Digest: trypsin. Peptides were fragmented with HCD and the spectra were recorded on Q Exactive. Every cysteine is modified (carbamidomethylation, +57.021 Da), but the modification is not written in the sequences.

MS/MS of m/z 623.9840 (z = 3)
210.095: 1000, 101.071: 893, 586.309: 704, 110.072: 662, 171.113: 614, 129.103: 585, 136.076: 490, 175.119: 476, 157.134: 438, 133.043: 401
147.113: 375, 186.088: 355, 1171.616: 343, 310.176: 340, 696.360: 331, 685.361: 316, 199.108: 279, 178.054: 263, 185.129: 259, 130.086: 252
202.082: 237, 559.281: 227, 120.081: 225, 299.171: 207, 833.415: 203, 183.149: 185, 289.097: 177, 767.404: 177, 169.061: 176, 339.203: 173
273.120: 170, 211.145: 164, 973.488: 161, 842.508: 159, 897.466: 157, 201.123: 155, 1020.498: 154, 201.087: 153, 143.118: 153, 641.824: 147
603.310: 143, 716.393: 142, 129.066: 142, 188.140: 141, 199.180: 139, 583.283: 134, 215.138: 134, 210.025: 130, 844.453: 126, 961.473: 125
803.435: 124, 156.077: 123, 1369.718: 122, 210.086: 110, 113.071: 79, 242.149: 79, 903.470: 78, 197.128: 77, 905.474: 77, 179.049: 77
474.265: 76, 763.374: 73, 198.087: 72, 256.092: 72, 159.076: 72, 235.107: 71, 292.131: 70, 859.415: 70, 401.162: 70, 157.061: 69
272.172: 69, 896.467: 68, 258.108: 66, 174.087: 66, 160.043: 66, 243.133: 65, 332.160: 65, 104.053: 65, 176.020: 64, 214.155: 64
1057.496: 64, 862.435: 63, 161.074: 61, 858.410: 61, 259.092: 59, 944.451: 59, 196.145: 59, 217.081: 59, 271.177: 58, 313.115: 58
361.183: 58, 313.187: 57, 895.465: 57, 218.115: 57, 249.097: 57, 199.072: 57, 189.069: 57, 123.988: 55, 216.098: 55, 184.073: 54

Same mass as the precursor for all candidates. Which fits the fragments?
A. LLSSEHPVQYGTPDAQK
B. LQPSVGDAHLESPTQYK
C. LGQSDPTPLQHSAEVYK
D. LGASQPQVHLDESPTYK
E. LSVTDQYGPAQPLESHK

(C)

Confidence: very high
Labelled peaks: 101.07 = imm(Q) | 110.07 = imm(H) | 129.10 = y1-H2O | 130.09 = y1-NH3 | 136.08 = imm(Y) | 143.12 = a2 | 147.11 = y1 | 171.11 = b2 | 271.18 = a3 | 273.12 = int GQS | 299.17 = b3 | 310.18 = y2 | 339.20 = int PLQ | 586.31 = y10^2 | 685.36 = y12^2 | 696.36 = y6 | 833.42 = y7 | 944.45 = y8-NH3 | 961.47 = y8 | 1020.50 = b10-NH3 | 1171.62 = y10 | 1369.72 = y12